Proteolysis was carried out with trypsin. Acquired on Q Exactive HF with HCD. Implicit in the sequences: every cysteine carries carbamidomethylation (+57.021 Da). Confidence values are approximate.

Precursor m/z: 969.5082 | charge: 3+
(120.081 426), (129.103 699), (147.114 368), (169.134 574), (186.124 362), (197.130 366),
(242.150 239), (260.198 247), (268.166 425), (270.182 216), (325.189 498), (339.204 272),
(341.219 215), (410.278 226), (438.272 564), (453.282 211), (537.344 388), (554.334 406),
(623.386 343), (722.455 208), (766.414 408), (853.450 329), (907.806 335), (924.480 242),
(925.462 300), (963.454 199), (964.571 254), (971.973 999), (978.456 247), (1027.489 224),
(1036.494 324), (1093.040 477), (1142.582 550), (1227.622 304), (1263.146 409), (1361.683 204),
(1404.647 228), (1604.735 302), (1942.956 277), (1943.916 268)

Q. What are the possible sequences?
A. {"GKPVAGIVIEPIQAEGGDNHASPDFFIK": "confident"}

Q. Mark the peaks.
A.
- 147.114: y1
- 260.198: y2
- 554.334: y4
- 766.414: y6
- 853.450: y7
- 924.480: y8
- 1404.647: y13
- 1604.735: y15
- 1942.956: y18
- 971.973: y18++
- 1036.494: y19++
- 1093.040: y20++
- 1142.582: y21++
- 1227.622: y23++
- 1263.146: y24++
- 907.806: y26+++
- 186.124: b2
- 453.282: b5
- 623.386: b7
- 722.455: b8
- 964.571: b10
- 129.103: y1-H2O
- 963.454: y18-NH3++
- 1027.489: y19-H2O++
- 169.134: int PV-CO
- 197.130: int PV
- 242.150: int IQ
- 268.166: int PVA
- 270.182: int GIV
- 325.189: int PVAG
- 339.204: int PIQ
- 341.219: int VAGI
- 438.272: int PVAGI
- 537.344: int PVAGIV
- 120.081: Imm-F